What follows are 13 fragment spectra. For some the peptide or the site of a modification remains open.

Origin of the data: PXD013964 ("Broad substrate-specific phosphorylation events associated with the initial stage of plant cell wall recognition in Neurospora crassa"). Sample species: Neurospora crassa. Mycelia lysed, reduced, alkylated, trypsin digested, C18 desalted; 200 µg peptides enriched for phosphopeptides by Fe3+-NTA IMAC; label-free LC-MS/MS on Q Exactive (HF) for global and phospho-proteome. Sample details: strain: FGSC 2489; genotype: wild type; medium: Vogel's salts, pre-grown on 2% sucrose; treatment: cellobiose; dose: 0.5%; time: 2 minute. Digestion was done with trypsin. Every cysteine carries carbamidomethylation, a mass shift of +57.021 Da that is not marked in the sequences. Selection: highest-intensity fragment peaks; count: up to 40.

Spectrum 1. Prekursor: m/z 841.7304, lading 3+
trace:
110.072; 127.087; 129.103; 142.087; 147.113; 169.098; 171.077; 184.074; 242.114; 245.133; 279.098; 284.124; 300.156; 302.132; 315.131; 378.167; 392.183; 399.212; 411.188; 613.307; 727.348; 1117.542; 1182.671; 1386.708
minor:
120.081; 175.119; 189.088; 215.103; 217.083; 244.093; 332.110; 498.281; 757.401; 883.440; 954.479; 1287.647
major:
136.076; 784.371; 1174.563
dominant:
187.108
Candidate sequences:
1. DVSEDQALDYVLGYAVGNDVSHR as its M+1 isotope	95%
Order not shown by the fragments: D1-V2, E4-Y10, S21-H22
Fragment annotation:
- 187.108: a2
- 784.371: y7
- 136.076: imm Y
- 1174.563: y11
- 215.103: b2
- 954.479: y9
- 883.440: y8
- 217.083: internal SE
- 1287.647: y12
- 244.093: internal DQ
- 175.119: y1
- 498.281: y4
- 332.110: internal SED
- 189.088: internal SE-CO
- 399.212: y3
- 1117.542: y10
- 315.131: internal DQA
- 284.124: b3-H2O
- 279.098: internal DY
- 392.183: internal LDY
- 300.156: internal ALD
- 1386.708: y13
- 302.132: b3
- 378.167: internal DYV
- 613.307: y5
- 727.348: y6
- 110.072: imm H

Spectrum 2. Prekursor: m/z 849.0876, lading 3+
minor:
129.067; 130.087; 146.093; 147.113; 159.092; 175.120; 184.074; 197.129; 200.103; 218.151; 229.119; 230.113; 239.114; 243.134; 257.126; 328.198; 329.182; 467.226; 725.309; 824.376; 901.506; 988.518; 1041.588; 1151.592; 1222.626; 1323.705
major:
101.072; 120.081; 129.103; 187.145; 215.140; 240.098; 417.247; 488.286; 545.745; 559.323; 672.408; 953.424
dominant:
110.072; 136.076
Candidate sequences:
1. QQLDEEVEHLTASYTQLAAAQAK as its M+1 isotope	99%
Order not shown by the fragments: L3-L10, T11-Y14, T15-Q16, A20-Q21
Fragment annotation:
- 110.072: imm H
- 136.076: imm Y
- 240.098: b2-NH3
- 129.103: y1-H2O
- 559.323: y6
- 101.072: a1
- 953.424: b8-H2O
- 417.247: y4
- 488.286: y5
- 545.745: b9-H2O++
- 672.408: y7
- 187.145: internal LT-CO
- 215.140: internal LT
- 147.113: y1
- 218.151: y2
- 239.114: b2-H2O
- 257.126: b2
- 901.506: y9
- 1323.705: y13
- 200.103: internal AQ
- 329.182: y3-NH3
- 467.226: b4-H2O
- 230.113: internal TQ
- 725.309: b6-H2O
- 824.376: b7-H2O
- 197.129: internal LT-H2O
- 229.119: internal LD
- 130.087: y1-NH3
- 328.198: y7-NH3++

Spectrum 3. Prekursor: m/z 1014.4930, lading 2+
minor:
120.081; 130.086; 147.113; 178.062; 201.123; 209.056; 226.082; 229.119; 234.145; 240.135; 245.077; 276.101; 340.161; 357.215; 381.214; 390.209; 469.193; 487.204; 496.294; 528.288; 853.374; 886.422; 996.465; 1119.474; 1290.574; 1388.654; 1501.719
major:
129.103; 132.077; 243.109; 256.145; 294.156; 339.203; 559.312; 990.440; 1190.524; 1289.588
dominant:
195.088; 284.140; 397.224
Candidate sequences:
1. NQPWLVVAEHNYGEGSAR as its M+1 isotope	99%
Order not shown by the fragments: N1-Q2, N11-E14, G15-R18
Fragment annotation:
- 397.224: internal PWL
- 1190.524: y11
- 1289.588: y12
- 243.109: b2
- 990.440: y9
- 1388.654: y13
- 1119.474: y10
- 496.294: internal PWLV
- 390.209: y4
- 226.082: b2-NH3
- 487.204: y9-NH3++
- 340.161: b3
- 853.374: y8
- 1501.719: y14

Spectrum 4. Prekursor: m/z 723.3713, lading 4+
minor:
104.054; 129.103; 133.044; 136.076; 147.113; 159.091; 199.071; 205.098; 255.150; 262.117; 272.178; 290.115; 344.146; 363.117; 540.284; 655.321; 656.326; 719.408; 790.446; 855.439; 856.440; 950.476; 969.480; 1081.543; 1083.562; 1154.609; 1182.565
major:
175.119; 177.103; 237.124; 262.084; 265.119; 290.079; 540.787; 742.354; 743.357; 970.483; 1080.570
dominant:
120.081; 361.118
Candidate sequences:
1. GFGAYVRPLFVGQGSGLTMCASESLKR as its M+2 isotope	90%
Order not shown by the fragments: G1-F2, A4-L17, T18-M19, S22-K26
Fragment annotation:
- 120.081: imm F
- 177.103: a2
- 175.119: y1
- 950.476: y8
- 205.098: b2
- 133.044: imm C(cam)
- 104.054: imm M
- 136.076: imm Y
- 262.117: b3
- 363.117: internal MCA
- 1182.565: y10
- 719.408: y6
- 790.446: y7

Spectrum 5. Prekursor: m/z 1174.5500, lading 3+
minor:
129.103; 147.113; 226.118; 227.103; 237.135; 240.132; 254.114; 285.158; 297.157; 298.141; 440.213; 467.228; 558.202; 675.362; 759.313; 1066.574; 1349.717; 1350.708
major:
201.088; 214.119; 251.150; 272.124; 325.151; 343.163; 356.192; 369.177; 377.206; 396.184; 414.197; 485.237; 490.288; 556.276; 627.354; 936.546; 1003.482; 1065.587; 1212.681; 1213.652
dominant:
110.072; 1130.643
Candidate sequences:
1. EAAAAAAAEKGEEDEAPESEDVHFEPVIHLTEK as its M+2 isotope	90%
Order not shown by the fragments: E1-A2, A8-A16, P17-V22, P26-I28, T31-E32
Fragment annotation:
- 110.072: imm H
- 936.546: y8
- 377.206: y3
- 272.124: b3
- 485.237: b6
- 627.354: y5
- 343.163: b4
- 1212.681: y10
- 556.276: b7
- 490.288: y4
- 325.151: b4-H2O
- 201.088: b2
- 1003.482: y17++
- 414.197: b5
- 396.184: b5-H2O
- 1065.587: y9
- 214.119: internal AAA
- 251.150: internal IH
- 129.103: y1-H2O
- 558.202: internal PESED
- 298.141: internal EAP
- 675.362: y11++
- 147.113: y1
- 467.228: b6-H2O
- 254.114: b3-H2O
- 285.158: internal AAAA
- 1349.717: y11
- 227.103: internal PE
- 237.135: y4-NH3++

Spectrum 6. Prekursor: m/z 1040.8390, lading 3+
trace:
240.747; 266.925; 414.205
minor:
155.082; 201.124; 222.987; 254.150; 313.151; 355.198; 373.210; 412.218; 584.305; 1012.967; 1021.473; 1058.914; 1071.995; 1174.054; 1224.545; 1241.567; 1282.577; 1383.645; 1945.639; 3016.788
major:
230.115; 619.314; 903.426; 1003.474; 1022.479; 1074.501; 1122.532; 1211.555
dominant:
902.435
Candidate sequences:
1. ATVTQTATTTTPTNTSSATAHATPADQTSGAR as its M+2 isotope	90%
Order not shown by the fragments: A1-T4, Q5-T9, P12-A18, T19-A20, P24-D26, Q27-R32
Fragment annotation:
- 902.435: y9
- 1211.555: y12
- 1003.474: y10
- 619.314: y6
- 1074.501: y11
- 1122.532: y23++
- 355.198: b4-H2O
- 254.150: b3-H2O
- 1021.473: y21++
- 1071.995: y22++
- 1383.645: y14
- 313.151: internal PTN
- 1012.967: y21-NH3++
- 584.305: b6-H2O
- 373.210: b4
- 201.124: internal TV
- 1241.567: b26-H2O++
- 155.082: b2-H2O

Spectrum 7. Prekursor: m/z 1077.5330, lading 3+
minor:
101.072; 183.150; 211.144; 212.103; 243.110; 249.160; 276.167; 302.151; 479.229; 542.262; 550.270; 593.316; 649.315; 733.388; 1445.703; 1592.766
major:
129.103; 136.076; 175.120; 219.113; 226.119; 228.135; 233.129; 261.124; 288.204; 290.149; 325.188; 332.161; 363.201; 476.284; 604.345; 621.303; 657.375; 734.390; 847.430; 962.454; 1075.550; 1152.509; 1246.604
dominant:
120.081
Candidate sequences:
1. LNPYAFAALYGTNQIFAQGNLDNEGALSTR as its M+1 isotope	60%
2. LNPYAFAALYGTN(+0.98)QIFAQGNLDNEGALSTR	20%
3. LNPYAFAALYGTNQ(+0.98)IFAQGNLDNEGALSTR	5%
4. none of these	15%
The 1 Da shift has two readings: isotope or deamidation.
Fragment annotation, taking the likeliest candidate:
- 120.081: imm F
- 363.201: y3
- 962.454: y9
- 1246.604: y12
- 332.161: internal PYA
- 604.345: y6
- 847.430: y8
- 136.076: imm Y
- 175.120: y1
- 325.188: b3
- 233.129: internal PY-CO
- 228.135: b2
- 476.284: y4
- 1075.550: y10
- 261.124: internal PY
- 290.149: internal AFA
- 734.390: y7 M+1
- 621.303: internal PYAFAA
- 219.113: internal AF
- 276.167: y2
- 212.103: internal NP
- 479.229: internal PYAF
- 243.110: internal NQ
- 550.270: internal PYAFA
- 101.072: imm Q
- 1592.766: y15
- 542.262: b5-NH3
- 1445.703: y14
- 733.388: y7

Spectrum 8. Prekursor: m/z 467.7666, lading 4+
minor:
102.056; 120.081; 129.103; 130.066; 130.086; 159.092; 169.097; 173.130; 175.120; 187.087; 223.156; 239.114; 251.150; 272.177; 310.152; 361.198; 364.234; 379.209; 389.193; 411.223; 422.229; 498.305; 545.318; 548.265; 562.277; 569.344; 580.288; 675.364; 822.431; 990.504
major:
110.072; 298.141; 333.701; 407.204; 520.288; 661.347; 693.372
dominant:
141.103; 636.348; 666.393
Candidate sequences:
1. E(+14.02)WLHLPAEIVPATHIK	35%
2. none of these	65%
Fragment annotation:
- 666.393: y6
- 110.072: imm H
- 407.204: internal PATH
- 333.701: y6++
- 693.372: b5
- 520.288: internal PATHI
- 298.141: internal PAE
- 159.092: imm W
- 569.344: y5
- 562.277: b4-H2O
- 675.364: b5-H2O
- 498.305: y4
- 102.056: imm E
- 129.103: y1-H2O
- 130.086: y1-NH3
- 990.504: b8
- 310.152: internal ATH
- 580.288: b4
- 364.234: internal LHL
- 411.223: internal LPAE
- 422.229: b7-H2O++

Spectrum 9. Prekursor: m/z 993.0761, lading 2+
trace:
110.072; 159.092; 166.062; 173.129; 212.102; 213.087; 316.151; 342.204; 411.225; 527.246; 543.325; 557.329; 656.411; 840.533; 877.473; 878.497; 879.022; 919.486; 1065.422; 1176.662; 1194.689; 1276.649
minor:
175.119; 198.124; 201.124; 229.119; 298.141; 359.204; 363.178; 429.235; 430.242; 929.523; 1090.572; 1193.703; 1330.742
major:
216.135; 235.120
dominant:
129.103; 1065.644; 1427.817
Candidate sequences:
1. IDLSKPHQPQALLLAPSR as its M+1 isotope	99%
Order not shown by the fragments: I1-D2, P6-H7, P9-Q10, A11-L12, P16-S17
Fragment annotation:
- 1065.644: y10
- 1427.817: y13
- 235.120: internal PH
- 216.135: internal SK
- 175.119: y1
- 359.204: y3
- 1193.703: y11
- 363.178: internal PHQ
- 229.119: b2
- 430.242: y4
- 201.124: a2
- 429.235: b4
- 198.124: internal SK-H2O
- 298.141: internal DLS-H2O
- 316.151: internal DLS
- 342.204: b3
- 110.072: imm H
- 656.411: y6
- 543.325: y5
- 411.225: b4-H2O
- 557.329: b5
- 840.533: y8

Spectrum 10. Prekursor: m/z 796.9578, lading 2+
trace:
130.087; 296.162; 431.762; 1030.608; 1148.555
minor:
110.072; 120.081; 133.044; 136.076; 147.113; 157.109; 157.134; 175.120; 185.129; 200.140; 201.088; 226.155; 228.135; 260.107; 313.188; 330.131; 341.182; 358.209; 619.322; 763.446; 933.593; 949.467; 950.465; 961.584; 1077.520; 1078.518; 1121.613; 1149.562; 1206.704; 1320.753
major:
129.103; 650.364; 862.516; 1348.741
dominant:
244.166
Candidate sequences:
1. RPLAPDLVVCLNPK as its M+1 isotope	99%
Order not shown by the fragments: R1-D6
Fragment annotation:
- 244.166: y2
- 129.103: y1-H2O
- 862.516: b8
- 650.364: b6
- 1348.741: b12
- 763.446: b7
- 147.113: y1
- 961.584: b9
- 185.129: internal LA
- 226.155: y2-H2O
- 200.140: internal LN-CO
- 133.044: imm C(cam)
- 341.182: y3-NH3
- 1320.753: a12
- 358.209: y3
- 157.134: internal LA-CO
- 1121.613: b10
- 933.593: a9
- 228.135: internal LN
- 260.107: internal VC
- 431.762: b8++
- 130.087: y1-NH3

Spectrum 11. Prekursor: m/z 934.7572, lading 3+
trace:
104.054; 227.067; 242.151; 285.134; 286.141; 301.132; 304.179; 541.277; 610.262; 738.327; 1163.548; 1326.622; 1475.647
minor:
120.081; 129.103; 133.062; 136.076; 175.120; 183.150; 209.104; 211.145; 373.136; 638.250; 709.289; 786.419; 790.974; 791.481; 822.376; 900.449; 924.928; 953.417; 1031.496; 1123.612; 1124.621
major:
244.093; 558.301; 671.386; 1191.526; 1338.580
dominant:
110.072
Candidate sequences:
1. DQEQHALMPLYHFCMNDLPANTR as its M+1 isotope	99%
Order not shown by the fragments: D1-Q2, Q4-H5, P9-L10, P19-T22
Fragment annotation:
- 110.072: imm H
- 671.386: y6
- 558.301: y5
- 1191.526: y10
- 244.093: b2
- 1338.580: y11
- 709.289: b6
- 822.376: b7
- 136.076: imm Y
- 953.417: b8
- 120.081: imm F
- 175.120: y1
- 1031.496: y9
- 924.928: y15++
- 373.136: b3
- 638.250: b5
- 900.449: y8
- 209.104: internal HA
- 183.150: internal PL-CO
- 786.419: y7
- 211.145: internal PL
- 610.262: a5
- 285.134: internal HF
- 738.327: y12++
- 541.277: y5-NH3
- 1326.622: b11
- 1163.548: b10
- 227.067: b2-NH3
- 104.054: imm M
- 1475.647: y12
- 301.132: internal YH

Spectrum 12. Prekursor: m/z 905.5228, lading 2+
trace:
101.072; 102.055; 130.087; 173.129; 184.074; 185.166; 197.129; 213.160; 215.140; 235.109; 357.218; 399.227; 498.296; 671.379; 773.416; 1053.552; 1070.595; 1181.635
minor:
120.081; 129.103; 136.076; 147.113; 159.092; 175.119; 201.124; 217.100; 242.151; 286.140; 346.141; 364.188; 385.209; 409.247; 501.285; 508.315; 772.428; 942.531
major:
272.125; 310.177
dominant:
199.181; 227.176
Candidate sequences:
1. IIVGDLQQGITYVVYK as its M+1 isotope	90%
Order not shown by the fragments: V3-D5, L6-Q7, G9-I10
Fragment annotation:
- 199.181: a2
- 227.176: b2
- 272.125: internal VGD
- 310.177: y2
- 129.103: y1-H2O
- 147.113: y1
- 136.076: imm Y
- 409.247: y3
- 942.531: y8
- 772.428: y6
- 242.151: internal LQ
- 385.209: internal IVGD
- 364.188: internal TYV
- 508.315: y4
- 286.140: internal GDL
- 130.087: y1-NH3
- 498.296: b5
- 671.379: y5
- 185.166: internal IV-CO
- 1070.595: y9
- 1181.635: y10-NH3
- 197.129: internal IT-H2O
- 215.140: internal IT
- 213.160: internal IV
- 101.072: imm Q

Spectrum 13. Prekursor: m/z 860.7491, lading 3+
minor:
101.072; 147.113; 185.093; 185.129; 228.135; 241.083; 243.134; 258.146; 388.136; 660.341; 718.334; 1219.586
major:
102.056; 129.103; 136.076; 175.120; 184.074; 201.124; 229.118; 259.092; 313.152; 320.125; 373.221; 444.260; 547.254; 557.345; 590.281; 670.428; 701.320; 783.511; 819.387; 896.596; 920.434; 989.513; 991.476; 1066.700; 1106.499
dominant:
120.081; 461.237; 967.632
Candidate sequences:
1. FGDAGVLSLEEEIIDATTQEGQEK as its M+1 isotope	99%
Order not shown by the fragments: F1-D3, A4-V6, S8-I13, G21-E23
Fragment annotation:
- 120.081: imm F
- 461.237: y4
- 201.124: internal LS
- 1106.499: y10
- 819.387: y7
- 590.281: y5
- 920.434: y8
- 320.125: b3
- 129.103: y1-H2O
- 991.476: y9
- 229.118: internal ID
- 701.320: y6-NH3
- 259.092: internal EE
- 102.056: imm E
- 547.254: b6
- 101.072: imm Q
- 241.083: internal EE-H2O
- 258.146: y2-H2O
- 1219.586: y11
- 243.134: internal LE
- 718.334: y6
- 228.135: internal AGV
- 147.113: y1
- 660.341: b7
- 388.136: internal EEE